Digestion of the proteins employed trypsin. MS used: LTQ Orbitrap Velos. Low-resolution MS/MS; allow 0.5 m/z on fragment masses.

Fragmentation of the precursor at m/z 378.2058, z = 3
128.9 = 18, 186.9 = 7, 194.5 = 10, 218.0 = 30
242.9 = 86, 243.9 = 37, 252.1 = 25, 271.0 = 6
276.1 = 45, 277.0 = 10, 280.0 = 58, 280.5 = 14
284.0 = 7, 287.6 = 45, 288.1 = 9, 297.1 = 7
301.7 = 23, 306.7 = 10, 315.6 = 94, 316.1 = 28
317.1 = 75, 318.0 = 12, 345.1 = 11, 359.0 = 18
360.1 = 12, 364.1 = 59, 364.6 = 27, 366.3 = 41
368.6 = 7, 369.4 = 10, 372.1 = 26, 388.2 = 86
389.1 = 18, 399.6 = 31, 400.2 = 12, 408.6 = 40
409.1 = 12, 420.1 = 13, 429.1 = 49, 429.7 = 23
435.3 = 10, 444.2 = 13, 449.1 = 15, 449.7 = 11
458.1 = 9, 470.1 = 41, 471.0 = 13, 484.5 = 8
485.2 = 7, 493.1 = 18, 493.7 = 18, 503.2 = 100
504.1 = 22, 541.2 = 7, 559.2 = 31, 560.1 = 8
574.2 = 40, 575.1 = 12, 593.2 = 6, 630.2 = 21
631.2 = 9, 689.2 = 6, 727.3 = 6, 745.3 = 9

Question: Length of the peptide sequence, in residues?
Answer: 11 amino acid residues.

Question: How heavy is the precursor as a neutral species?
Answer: Subtract 1.00728 from the m/z and multiply the result by 3: 1131.596 Da.

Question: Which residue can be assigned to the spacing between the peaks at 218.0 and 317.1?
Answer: A difference of 99.1 is observed; it matches valine (V), residue mass 99.1.

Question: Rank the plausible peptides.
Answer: FKPADADAVAK (99%)

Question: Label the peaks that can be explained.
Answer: 218.0 = y(2), 317.1 = y(3), 388.2 = y(4), 194.5 = y(4)^2, 503.2 = y(5), 252.1 = y(5)^2, 574.2 = y(6), 287.6 = y(6)^2, 689.2 = y(7), 429.1 = y(9)^2, 493.1 = y(10)^2, 276.1 = b(2), 186.9 = b(3)^2, 444.2 = b(4), 559.2 = b(5), 280.0 = b(5)^2, 630.2 = b(6), 315.6 = b(6)^2, 745.3 = b(7), 408.6 = b(8)^2, 458.1 = b(9)^2, 541.2 = b(5)-H2O, 271.0 = b(5)-H2O^2, 306.7 = b(6)-H2O^2, 727.3 = b(7)-H2O, 449.1 = b(9)-H2O^2, 345.1 = a(3) or y(7)^2, 389.1 = y(4) M+1, 504.1 = y(5) M+1, 560.1 = b(5) M+1, 575.1 = y(6) M+1, 631.2 = b(6) M+1

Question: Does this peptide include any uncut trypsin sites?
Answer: No.